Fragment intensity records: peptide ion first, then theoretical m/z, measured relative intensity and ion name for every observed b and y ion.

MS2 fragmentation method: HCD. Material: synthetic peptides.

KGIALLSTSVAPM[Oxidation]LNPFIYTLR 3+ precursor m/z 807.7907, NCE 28
175.119 <7>[y1]  288.203 <2>[y2]  370.245 <3>[b4]  389.251 <4>[y3]  455.263 <15>[y7^2+]
483.329 <6>[b5]  512.285 <2>[y8^2+]  521.319 <3>[b11^2+]  552.314 <13>[y4]  569.845 <3>[b12^2+]
596.413 <8>[b6]  643.363 <4>[b13^2+]  665.398 <7>[y5]  690.871 <100>[y11^2+]  699.905 <3>[b14^2+]
726.389 <15>[y12^2+]  812.466 <6>[y6]  871.525 <11>[b9]  909.519 <69>[y7]  970.593 <17>[b10]
1017.061 <3>[b19^2+]  1023.562 <28>[y8]  1041.630 <77>[b11]  1136.646 <11>[y9]  1283.682 <3>[y10]
1285.718 <4>[b13]  1380.734 <18>[y11]  1512.845 <4>[b15]

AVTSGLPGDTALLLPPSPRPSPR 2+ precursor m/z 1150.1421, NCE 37
171.113 <20>[b2]  175.119 <13>[y1]  272.160 <11>[b3]  359.193 <5>[b4]  416.214 <17>[b5]
456.257 <18>[y4]  529.298 <9>[b6]  608.862 <4>[y11^2+]  665.404 <5>[y12^2+]  700.922 <5>[y13^2+]
709.410 <6>[y6]  751.446 <100>[y14^2+]  885.997 <36>[y17^2+]  893.495 <4>[y8]  942.539 <3>[y18^2+]
971.044 <7>[b20^2+]  971.049 <7>[y19^2+]  990.548 <68>[y9]  1014.560 <7>[b21^2+]  1014.565 <7>[y20^2+]
1065.089 <6>[y21^2+]  1103.632 <8>[y10]  1196.652 <4>[b13]  1216.716 <7>[y11]  1329.800 <3>[y12]
1501.885 <4>[y14]  1770.986 <12>[y17]

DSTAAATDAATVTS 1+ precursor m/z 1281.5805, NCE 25
446.188 <19>[b5]  517.225 <43>[b6]  618.273 <32>[b7]  733.300 <37>[b8]  804.337 <89>[b9]
875.374 <100>[b10]  976.422 <39>[b11]  1075.490 <17>[b12]  1176.538 <26>[b13]